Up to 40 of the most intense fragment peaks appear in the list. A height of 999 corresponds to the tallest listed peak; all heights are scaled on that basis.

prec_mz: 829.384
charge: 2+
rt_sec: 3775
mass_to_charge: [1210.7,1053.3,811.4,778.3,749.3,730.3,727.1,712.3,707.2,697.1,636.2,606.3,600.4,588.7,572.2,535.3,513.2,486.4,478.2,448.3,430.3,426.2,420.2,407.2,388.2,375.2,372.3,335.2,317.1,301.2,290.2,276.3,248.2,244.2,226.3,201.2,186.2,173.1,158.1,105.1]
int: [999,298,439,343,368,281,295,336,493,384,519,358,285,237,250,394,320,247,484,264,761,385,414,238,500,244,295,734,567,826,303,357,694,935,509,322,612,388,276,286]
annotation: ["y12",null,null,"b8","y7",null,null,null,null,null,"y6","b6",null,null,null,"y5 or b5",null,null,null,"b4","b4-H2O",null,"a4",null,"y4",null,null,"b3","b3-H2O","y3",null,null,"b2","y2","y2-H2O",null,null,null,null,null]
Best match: SC[Carbamidomethyl]SLSADGMLTFSGPK
Match probability: 99%
Other candidates: none
Modifications: carbamidomethylation on C2
Theoretical neutral mass: 1656.7487 Da
Matched intensity: 53%
Cleavages seen: 10 of 15
Species: Mus musculus
Precursor neutral mass: 1656.753 Da
Peptide ends: one end was not made by the enzyme

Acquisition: This one is from Mus musculus. Sample conditions: material: retina; genotype: RhoP23H/WT heterozygous; health: retinitis pigmentosa model (autosomal dominant). The peptides come from proteins digested with trypsin. Instrument: Orbitrap Fusion Lumos (fragmentation by HCD). Fragment masses are of low resolution, good to about 0.5 m/z.